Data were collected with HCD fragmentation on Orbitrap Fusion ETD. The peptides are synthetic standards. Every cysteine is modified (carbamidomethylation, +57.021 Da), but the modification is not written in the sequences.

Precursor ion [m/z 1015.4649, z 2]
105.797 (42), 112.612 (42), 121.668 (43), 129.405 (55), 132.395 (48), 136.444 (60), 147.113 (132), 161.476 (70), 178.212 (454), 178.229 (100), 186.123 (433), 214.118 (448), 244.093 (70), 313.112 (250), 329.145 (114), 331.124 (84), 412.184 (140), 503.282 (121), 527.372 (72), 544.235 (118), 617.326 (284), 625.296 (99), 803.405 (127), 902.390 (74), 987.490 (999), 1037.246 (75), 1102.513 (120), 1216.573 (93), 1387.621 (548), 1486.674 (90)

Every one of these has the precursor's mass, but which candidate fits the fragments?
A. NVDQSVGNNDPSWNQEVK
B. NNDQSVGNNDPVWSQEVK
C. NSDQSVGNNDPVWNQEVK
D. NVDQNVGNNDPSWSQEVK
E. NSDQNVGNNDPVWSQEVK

Candidate A.

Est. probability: 0.99
Peak identities:
147.113 y1
503.282 y4
617.326 y5
803.405 y6
987.490 y8
1102.513 y9
1387.621 y12
214.118 b2
329.145 b3
544.235 b5
625.296 b6-18
186.123 a2
244.093 int DQ
313.112 int DQS-18
331.124 int DQS